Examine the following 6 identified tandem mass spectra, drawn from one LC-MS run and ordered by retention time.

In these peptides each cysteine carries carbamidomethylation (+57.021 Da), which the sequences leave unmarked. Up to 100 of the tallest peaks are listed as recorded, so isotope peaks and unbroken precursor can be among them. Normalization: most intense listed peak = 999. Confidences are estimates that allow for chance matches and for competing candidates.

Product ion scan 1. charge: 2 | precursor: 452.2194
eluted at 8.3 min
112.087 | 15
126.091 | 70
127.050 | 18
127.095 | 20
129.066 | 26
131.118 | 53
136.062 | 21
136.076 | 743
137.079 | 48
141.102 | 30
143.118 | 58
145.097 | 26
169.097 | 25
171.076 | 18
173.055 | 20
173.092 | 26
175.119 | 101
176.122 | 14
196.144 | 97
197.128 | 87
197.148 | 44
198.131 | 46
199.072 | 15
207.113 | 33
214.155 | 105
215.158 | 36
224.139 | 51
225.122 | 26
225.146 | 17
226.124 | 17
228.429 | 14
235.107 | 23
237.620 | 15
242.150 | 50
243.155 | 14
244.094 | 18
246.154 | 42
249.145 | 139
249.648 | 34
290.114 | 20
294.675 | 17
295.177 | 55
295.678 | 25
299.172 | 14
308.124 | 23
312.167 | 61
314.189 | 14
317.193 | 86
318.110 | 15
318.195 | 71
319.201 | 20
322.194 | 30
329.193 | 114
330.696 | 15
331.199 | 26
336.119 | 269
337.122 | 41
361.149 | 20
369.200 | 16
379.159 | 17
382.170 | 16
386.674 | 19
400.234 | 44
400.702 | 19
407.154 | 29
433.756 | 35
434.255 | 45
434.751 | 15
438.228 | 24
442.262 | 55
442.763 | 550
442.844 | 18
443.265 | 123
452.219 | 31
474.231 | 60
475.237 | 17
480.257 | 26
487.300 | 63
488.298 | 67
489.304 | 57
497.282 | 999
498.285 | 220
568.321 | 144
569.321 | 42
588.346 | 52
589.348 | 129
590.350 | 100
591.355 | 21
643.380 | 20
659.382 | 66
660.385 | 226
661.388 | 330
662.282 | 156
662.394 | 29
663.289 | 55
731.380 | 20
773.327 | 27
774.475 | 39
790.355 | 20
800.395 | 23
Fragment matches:
- imm(R-NH3), 112.087
- imm(Y), 136.076
- imm(Y) isotope, 137.079
- int(AP-CO), 141.102
- int(AP), 169.097
- b2, 173.055
- y1, 175.119
- y1 isotope, 176.122
- int(YA-CO), 207.113
- int(YA), 235.107
- y5++, 249.145
- y5++ isotope, 249.648
- a3, 308.124
- y3-NH3, 312.167
- b3-H2O, 318.110
- y3, 329.193
- b3, 336.119
- b3 isotope, 337.122
- a4, 379.159
- y4, 400.234
- b4, 407.154
- parent++, 452.219
- y5-NH3, 480.257
- y5, 497.282
- y5 isotope, 498.285
- y6, 568.321
- y6 isotope, 569.321
- y7, 731.380
Shortlist:
#1 GDYAPAPGR 99%
Monoisotopic mass: 902.4246 Da | Bonds covered: 6 of 8 | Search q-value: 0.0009

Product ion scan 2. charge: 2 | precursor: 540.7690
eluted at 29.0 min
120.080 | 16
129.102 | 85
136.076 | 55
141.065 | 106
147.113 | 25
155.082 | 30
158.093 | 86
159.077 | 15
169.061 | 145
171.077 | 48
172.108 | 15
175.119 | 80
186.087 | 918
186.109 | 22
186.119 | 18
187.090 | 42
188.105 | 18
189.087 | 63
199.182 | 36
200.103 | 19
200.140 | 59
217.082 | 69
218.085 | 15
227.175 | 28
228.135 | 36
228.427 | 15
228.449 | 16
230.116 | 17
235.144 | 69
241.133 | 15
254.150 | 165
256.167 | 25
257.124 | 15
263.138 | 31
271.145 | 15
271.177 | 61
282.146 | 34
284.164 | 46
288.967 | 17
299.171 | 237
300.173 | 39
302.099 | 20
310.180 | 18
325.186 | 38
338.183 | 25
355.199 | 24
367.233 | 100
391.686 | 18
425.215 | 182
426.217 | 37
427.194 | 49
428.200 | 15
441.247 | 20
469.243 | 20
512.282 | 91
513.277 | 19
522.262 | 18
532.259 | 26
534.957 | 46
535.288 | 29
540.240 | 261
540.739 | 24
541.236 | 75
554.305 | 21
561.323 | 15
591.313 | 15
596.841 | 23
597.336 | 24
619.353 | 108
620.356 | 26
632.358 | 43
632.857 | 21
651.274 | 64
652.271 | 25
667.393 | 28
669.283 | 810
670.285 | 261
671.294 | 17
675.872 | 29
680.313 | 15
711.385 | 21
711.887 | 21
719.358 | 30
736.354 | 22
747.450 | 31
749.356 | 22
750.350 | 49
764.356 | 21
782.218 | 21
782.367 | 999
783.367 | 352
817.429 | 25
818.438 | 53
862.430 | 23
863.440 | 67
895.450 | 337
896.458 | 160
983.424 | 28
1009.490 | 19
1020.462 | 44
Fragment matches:
- imm(Y), 136.076
- a2, 158.093
- b2-NH3, 169.061
- y1, 175.119
- b2, 186.087
- b2 isotope, 187.090
- int(IL-CO), 199.182
- int(NI-CO), 200.140
- int(IL), 227.175
- int(NI), 228.135
- a3, 271.177
- b3-NH3, 282.146
- b3, 299.171
- b3 isotope, 300.173
- y2, 338.183
- y6++, 391.686
- y3, 425.215
- y3 isotope, 426.217
- parent-NH3++, 532.259
- y5-H2O, 651.274
- y5, 669.283
- y5 isotope, 670.285
- y5 2nd isotope, 671.294
- y6-H2O, 764.356
- y6, 782.367
- y6 isotope, 783.367
- y7, 895.450
- y7 isotope, 896.458
- y8, 1009.490
Shortlist:
#1 ANILEDSYR 99%
Monoisotopic mass: 1079.5247 Da | Bonds covered: 7 of 8 | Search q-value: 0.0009

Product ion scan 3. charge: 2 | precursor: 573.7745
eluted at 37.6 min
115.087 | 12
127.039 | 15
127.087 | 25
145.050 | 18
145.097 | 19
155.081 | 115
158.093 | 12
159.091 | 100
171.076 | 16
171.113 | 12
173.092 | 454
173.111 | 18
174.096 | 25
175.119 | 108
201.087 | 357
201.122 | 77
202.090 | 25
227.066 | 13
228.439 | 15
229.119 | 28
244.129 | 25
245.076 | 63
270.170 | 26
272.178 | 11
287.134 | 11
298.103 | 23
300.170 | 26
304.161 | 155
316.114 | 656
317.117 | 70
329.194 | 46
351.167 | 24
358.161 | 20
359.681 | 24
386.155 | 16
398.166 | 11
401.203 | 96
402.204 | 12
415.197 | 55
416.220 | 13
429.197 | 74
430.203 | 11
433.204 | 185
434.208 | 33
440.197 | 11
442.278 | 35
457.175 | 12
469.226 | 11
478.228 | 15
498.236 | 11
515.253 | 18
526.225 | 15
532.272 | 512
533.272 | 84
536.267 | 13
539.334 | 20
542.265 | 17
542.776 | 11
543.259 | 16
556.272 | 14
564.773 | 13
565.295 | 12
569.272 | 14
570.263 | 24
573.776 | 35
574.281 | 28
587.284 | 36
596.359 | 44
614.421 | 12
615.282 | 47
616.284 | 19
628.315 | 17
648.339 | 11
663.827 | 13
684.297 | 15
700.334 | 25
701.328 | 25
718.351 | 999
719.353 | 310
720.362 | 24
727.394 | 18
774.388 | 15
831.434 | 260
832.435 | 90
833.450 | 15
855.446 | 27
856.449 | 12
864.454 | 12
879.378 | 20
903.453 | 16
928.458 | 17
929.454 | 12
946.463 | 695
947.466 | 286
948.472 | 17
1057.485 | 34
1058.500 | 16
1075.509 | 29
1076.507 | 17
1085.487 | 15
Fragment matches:
- y1-NH3, 158.093
- imm(W), 159.091
- a2, 173.092
- a2 isotope, 174.096
- y1, 175.119
- b2, 201.087
- int(DL-CO), 201.122
- b2 isotope, 202.090
- int(ED-H2O), 227.066
- int(DL), 229.119
- int(ED), 245.076
- int(LW-CO), 272.178
- y2-NH3, 287.134
- b3-H2O, 298.103
- int(LW), 300.170
- y2, 304.161
- b3, 316.114
- b3 isotope, 317.117
- y5-NH3++, 351.167
- int(EDL), 358.161
- y5++, 359.681
- a4, 401.203
- a4 isotope, 402.204
- y3-H2O, 415.197
- y6++, 416.220
- b4, 429.197
- b4 isotope, 430.203
- y3, 433.204
- y3 isotope, 434.208
- y4, 532.272
- y4 isotope, 533.272
- parent-H2O++, 564.773
- parent++, 573.776
- parent++ isotope, 574.281
- a5, 587.284
- b5, 615.282
- b5 isotope, 616.284
- y5-H2O, 700.334
- y5-NH3, 701.328
- y5, 718.351
- y5 isotope, 719.353
- y5 2nd isotope, 720.362
- y6, 831.434
- y6 isotope, 832.435
- y7-H2O, 928.458
- y7-H2O isotope, 929.454
- y7, 946.463
- y7 isotope, 947.466
- y7 2nd isotope, 948.472
- y8-H2O, 1057.485
- y8, 1075.509
- y8 isotope, 1076.507
Shortlist:
#1 AEDLWVEER 99%
Monoisotopic mass: 1145.5353 Da | Bonds covered: 8 of 8 | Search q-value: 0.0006

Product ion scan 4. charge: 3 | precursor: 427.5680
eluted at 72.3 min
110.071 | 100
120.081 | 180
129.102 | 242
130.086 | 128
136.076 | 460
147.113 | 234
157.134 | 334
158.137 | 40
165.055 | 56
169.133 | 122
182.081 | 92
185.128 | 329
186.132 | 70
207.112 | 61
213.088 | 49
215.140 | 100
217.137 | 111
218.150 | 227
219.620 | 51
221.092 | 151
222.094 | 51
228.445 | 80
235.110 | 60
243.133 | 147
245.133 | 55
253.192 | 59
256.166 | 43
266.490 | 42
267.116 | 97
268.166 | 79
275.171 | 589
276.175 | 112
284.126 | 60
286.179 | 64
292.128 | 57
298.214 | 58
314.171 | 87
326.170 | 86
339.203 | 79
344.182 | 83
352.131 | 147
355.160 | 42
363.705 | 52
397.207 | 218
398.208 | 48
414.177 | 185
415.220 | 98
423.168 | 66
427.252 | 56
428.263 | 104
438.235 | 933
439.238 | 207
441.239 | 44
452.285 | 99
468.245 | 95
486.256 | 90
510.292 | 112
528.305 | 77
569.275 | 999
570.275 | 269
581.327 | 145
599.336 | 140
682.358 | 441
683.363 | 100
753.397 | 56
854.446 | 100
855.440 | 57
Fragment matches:
- y1-H2O, 129.102
- y1-NH3, 130.086
- imm(Y), 136.076
- y1, 147.113
- a2, 157.134
- a2 isotope, 158.137
- b2, 185.128
- b2 isotope, 186.132
- int(LE-CO), 215.140
- int(LM-CO), 217.137
- y2, 218.150
- y4++, 219.620
- int(YG), 221.092
- int(YG) isotope, 222.094
- int(LE), 243.133
- int(LM), 245.133
- y3, 275.171
- y3 isotope, 276.175
- int(YGA), 292.128
- b3, 298.214
- int(ALE), 314.171
- int(LET-H2O), 326.170
- int(LET), 344.182
- int(MYG), 352.131
- int(ALET), 415.220
- int(MYGA), 423.168
- y4, 438.235
- y4 isotope, 439.238
- b5-H2O, 510.292
- b5, 528.305
- y5, 569.275
- y5 isotope, 570.275
- b6-H2O, 581.327
- b6, 599.336
- y6, 682.358
- y6 isotope, 683.363
- y7, 753.397
- y8, 854.446
Shortlist:
#1 LALETALMYGAK 99%
Monoisotopic mass: 1279.6846 Da | Bonds covered: 10 of 11 | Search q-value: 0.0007

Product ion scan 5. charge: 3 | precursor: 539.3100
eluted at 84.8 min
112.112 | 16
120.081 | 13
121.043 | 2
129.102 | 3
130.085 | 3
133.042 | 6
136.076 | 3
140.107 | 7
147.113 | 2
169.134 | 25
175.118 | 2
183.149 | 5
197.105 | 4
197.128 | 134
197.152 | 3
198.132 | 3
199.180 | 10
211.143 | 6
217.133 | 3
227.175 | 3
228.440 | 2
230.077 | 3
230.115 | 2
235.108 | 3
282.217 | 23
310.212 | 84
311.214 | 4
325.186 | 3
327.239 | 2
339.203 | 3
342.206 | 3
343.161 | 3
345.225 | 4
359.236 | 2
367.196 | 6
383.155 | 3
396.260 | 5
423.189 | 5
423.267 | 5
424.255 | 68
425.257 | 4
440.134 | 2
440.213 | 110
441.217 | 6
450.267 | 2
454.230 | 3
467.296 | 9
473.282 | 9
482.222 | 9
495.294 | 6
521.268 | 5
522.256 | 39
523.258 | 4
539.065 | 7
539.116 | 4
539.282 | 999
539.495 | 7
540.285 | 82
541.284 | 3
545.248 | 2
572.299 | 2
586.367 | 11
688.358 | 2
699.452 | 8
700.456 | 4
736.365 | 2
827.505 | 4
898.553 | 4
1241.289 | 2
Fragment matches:
- imm(F), 120.081
- y1, 175.118
- a2, 199.180
- b2, 227.175
- b3, 342.206
- y3, 345.225
- y4, 473.282
- b5-H2O, 572.299
- y5, 586.367
- y6, 699.452
- y6 isotope, 700.456
- y7, 827.505
- y8, 898.553
Shortlist:
#1 LLDFTQAQLLQGLR 90%
Monoisotopic mass: 1614.9093 Da | Bonds covered: 9 of 13 | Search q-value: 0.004

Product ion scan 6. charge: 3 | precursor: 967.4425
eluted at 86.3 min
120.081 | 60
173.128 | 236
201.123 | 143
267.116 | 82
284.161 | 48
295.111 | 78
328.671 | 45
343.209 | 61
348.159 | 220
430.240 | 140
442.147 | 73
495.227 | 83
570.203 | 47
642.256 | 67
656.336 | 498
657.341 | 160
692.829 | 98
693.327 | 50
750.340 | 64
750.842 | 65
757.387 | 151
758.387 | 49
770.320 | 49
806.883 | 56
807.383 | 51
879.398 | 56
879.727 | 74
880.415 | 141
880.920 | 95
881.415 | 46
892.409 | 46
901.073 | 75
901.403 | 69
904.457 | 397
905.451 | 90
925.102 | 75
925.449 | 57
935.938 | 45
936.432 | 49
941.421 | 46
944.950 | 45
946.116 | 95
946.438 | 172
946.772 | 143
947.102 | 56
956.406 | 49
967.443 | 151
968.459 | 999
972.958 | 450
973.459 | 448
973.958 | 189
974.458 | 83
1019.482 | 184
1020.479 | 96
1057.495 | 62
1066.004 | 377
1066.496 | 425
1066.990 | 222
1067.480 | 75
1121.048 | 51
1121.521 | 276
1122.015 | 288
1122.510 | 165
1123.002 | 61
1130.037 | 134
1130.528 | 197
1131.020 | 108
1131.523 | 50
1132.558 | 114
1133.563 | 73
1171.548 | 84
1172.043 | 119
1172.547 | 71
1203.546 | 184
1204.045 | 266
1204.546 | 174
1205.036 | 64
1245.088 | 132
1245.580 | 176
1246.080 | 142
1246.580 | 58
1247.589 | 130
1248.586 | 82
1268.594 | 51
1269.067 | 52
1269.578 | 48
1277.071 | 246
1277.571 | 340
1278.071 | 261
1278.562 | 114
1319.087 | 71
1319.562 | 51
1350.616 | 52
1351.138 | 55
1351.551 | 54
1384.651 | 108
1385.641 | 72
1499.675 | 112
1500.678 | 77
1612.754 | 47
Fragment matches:
- imm(F), 120.081
- a2, 173.128
- b2, 201.123
- int(M[+15.9949]F-CO), 267.116
- b3-CH4SO, 284.161
- int(M[+15.9949]F), 295.111
- y6++, 328.671
- y3, 343.209
- b3, 348.159
- y4, 430.240
- int(M[+15.9949]FM[+15.9949]), 442.147
- b4, 495.227
- int(M[+15.9949]FM[+15.9949]Q), 570.203
- b5, 642.256
- y6, 656.336
- y6 isotope, 657.341
- y12++, 692.829
- y12++ isotope, 693.327
- y13++, 750.340
- y13++ isotope, 750.842
- y7, 757.387
- y7 isotope, 758.387
- b6, 770.320
- y14++, 806.883
- y14++ isotope, 807.383
- y15++, 880.415
- y15++ isotope, 880.920
- y15++ 2nd isotope, 881.415
- y8, 904.457
- y16-NH3++, 935.938
- y16-NH3++ isotope, 936.432
- b7, 956.406
- parent+++, 967.443
- y17++, 972.958
- y17++ isotope, 973.459
- y17++ 2nd isotope, 973.958
- y17++ 3rd isotope, 974.458
- y9, 1019.482
- y9 isotope, 1020.479
- y18-NH3++, 1057.495
- y18++, 1066.004
- y18++ isotope, 1066.496
- y18++ 2nd isotope, 1066.990
- y19-NH3++, 1121.521
- y19-NH3++ isotope, 1122.015
- y19-NH3++ 2nd isotope, 1122.510
- y19-NH3++ 3rd isotope, 1123.002
- y19++, 1130.037
- y10, 1132.558
- y10 isotope, 1133.563
- y20-CH4SO++, 1171.548
- y20-CH4SO++ isotope, 1172.043
- y20-CH4SO++ 2nd isotope, 1172.547
- y20++, 1203.546
- y20++ isotope, 1204.045
- y20++ 2nd isotope, 1204.546
- y11, 1247.589
- y11 isotope, 1248.586
- y21++, 1277.071
- y21++ isotope, 1277.571
- y21++ 2nd isotope, 1278.071
- y21++ 3rd isotope, 1278.562
- b22-H2O++, 1319.087
- b22-NH3++, 1319.562
- y12, 1384.651
- y13, 1499.675
- y13 isotope, 1500.678
- y14, 1612.754
Shortlist:
#1 SLM[+15.9949]FM[+15.9949]QWGQFIDHDLDFTPESPAR 99%
Monoisotopic mass: 2899.2946 Da | Bonds covered: 18 of 23 | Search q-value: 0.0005

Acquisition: Organism of origin: Rattus norvegicus. The study profiles the proteins in two decellularized rat-derived scaffolds to judge their capacity to induce vascular regeneration as vascular grafts. It compares a decellularized polycaprolactone fiber skeleton reinforced biotube with decellularized thoracic artery using label-free proteomics. Sample details: material: decellularized polycaprolactone fiber reinforced biotube. enzyme=trypsin. The spectra come from Orbitrap Fusion, and fragmentation was by HCD.